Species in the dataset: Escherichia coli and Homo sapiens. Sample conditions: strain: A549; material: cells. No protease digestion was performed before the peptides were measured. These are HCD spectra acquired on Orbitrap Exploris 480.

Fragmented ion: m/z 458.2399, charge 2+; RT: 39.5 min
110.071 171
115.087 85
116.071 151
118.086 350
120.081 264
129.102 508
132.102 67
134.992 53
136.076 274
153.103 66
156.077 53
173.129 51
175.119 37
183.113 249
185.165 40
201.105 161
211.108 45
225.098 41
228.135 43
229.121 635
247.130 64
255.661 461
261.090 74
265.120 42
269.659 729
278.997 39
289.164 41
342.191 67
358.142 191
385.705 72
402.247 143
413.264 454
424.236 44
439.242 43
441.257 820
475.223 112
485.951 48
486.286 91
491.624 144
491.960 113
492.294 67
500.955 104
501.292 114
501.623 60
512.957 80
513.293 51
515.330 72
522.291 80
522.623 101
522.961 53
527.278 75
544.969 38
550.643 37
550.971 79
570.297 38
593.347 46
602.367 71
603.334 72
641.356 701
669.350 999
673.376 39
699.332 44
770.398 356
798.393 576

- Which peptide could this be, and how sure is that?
  GRAGVPMEV (99%)

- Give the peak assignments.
  118.086  y1
247.130  y2
475.223  y4
342.191  b4
441.257  b5
269.659  b6²⁺
669.350  b7
798.393  b8
229.121  y2-H2O
413.264  a5
641.356  a7
770.398  a8
228.135  internal AGV
358.142  internal PME

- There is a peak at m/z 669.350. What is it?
  What appears at m/z 669.350 is b7, namely the first 7 residues (GRAGVPM), charge 1+.

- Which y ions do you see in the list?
  y1, y2 and y4.

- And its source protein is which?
  26S proteasome non-ATPase regulatory subunit 14 (PSMD14, O00487, Homo sapiens), residues 45 to 53.

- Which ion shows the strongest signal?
  The m/z 669.350 peak is b7, meaning the first 7 residues (GRAGVPM), charge 1+.